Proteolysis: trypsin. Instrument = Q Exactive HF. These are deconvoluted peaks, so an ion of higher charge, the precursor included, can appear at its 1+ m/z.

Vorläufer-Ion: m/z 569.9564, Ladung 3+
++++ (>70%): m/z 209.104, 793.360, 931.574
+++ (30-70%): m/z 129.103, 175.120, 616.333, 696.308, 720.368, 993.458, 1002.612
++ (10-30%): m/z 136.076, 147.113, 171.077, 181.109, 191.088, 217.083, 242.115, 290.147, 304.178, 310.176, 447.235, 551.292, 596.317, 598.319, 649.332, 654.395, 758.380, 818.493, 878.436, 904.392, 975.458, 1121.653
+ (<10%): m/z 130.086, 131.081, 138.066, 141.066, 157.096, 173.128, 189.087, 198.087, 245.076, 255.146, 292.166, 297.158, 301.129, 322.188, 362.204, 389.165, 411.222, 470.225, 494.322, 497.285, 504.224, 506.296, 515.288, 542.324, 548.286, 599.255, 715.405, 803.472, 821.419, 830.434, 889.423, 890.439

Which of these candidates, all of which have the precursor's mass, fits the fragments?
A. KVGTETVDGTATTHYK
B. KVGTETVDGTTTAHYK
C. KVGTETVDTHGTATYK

Answer: A
b and y ions that find a matching peak: 13 for A, 11 for B and 10 for C.

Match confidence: 99%
Ion assignments: y1-H2O = 129.103, y1-NH3 = 130.086, immonium Y = 136.076, y1 = 147.113, y2-H2O = 292.166, y2 = 310.176, GTET internal = 389.165, y3 = 447.235, b5 = 515.288, y4 = 548.286, b6-H2O = 598.319, b6 = 616.333, y5 = 649.332, b7 = 715.405, y6 = 720.368, y7 = 821.419, b8 = 830.434, y8 = 878.436, y9-H2O = 975.458, y9 = 993.458